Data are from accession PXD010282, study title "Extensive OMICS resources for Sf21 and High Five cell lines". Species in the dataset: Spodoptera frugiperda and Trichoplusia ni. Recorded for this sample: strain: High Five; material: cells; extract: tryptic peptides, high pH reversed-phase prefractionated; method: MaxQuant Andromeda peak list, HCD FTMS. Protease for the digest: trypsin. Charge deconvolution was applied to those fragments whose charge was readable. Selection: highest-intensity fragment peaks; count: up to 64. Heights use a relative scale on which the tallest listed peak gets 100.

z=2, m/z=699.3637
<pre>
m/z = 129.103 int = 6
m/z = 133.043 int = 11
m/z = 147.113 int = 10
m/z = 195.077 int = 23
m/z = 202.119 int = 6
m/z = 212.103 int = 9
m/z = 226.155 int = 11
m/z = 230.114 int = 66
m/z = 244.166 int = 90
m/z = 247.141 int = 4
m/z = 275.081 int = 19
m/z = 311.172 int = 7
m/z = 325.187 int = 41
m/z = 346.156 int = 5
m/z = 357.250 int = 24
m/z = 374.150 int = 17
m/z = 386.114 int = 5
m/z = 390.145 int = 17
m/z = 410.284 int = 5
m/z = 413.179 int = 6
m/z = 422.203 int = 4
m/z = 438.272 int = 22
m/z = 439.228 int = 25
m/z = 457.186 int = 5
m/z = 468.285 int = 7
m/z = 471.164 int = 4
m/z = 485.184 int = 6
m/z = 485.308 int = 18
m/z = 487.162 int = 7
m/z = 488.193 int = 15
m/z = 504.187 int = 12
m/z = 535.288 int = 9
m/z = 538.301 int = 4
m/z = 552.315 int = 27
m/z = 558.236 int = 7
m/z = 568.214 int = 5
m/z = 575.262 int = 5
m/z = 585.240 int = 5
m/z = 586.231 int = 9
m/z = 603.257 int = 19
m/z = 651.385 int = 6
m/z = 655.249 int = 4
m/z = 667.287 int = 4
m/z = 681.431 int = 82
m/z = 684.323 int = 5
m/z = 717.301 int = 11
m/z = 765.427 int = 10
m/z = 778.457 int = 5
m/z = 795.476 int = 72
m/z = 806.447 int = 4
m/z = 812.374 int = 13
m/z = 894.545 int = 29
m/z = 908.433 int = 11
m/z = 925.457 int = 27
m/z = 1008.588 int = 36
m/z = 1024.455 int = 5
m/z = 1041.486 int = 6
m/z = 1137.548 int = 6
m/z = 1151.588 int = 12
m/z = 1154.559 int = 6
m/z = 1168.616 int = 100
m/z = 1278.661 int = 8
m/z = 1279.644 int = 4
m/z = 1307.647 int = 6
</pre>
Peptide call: TQC(+57.02)NVNPVQIPK
Posterior probability: 99%
Alternative assignments: none in contention
Molecular formula: C59H100N18O19S
Calculated monoisotopic mass: 1396.7133 Da
Matched intensity: 79%
Bond coverage: 9 of 11
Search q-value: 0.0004
Taxon: Trichoplusia ni
Cleavage: one end was not made by the enzyme
Marked peaks: y1-H2O (129.103), C(cam) immonium (133.043), y1 (147.113), a2 (202.119), b2-H2O (212.103), y2-H2O (226.155), b2 (230.114), y2 (244.166), internal C(+57.02)N (275.081), internal VNP (311.172), internal PVQ (325.187), y3 (357.250), internal C(+57.02)NV (374.150), b3 (390.145), internal PVQI (438.272), internal NPVQ (439.228), y4-NH3 (468.285), y4 (485.308), b4-NH3 (487.162), internal C(+57.02)NVN (488.193), b4 (504.187), a5 (575.262), b5-H2O (585.240), b5-NH3 (586.231), b5 (603.257), y6 (681.431), b6 (717.301), y7 (795.476), y8 (894.545), y9 (1008.588), b9-NH3 (1024.455), b9 (1041.486), b10-NH3 (1137.548), y10-NH3 (1151.588), b10 (1154.559), y10 (1168.616), y11-NH3 (1279.644)